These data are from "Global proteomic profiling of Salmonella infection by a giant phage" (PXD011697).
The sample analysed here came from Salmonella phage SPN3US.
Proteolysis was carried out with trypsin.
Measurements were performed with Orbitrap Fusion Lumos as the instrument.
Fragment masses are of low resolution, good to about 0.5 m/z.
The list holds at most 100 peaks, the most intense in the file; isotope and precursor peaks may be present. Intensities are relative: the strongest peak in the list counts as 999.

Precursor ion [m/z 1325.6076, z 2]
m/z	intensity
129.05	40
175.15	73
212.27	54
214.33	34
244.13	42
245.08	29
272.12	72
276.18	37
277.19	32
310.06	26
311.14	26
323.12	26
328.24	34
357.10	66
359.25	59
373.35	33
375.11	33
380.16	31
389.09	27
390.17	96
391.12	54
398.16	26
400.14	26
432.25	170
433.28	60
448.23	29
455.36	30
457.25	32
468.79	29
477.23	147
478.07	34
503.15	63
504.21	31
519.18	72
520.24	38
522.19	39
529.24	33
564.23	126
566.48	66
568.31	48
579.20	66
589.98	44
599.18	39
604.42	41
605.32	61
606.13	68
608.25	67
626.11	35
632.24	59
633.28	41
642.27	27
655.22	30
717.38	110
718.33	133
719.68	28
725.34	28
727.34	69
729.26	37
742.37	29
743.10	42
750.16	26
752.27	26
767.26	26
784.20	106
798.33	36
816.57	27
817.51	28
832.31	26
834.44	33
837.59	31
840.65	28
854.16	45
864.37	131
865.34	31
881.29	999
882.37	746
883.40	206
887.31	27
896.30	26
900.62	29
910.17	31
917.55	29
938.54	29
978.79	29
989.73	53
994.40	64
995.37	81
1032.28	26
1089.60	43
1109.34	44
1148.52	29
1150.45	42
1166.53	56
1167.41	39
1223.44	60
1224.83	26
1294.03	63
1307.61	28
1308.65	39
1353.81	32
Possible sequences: {"M(+15.99)KDELSNSQTFMGGNIPGYSSTNR": "moderate", "M(+15.99)KDQLSNSQTFMGGNIPGYSSTNR as its M+1 isotope": "very weak"}
Another sequence also explains some of the peaks.
Measured neutral mass: 2649.201 Da
Explained peaks for the first candidate:
y1 175.15
y2-NH3 272.12
b2 276.18
y3 390.17
y4 477.23
y4 iso1 478.07
b4-NH3 503.15
y5 564.23
a5 605.32
b5 633.28
y6 727.34
y7-NH3 767.26
y7 784.20
b7 834.44
y8-NH3 864.37
y8 881.29
y9 994.40
y11-NH3 1148.52
b10 1150.45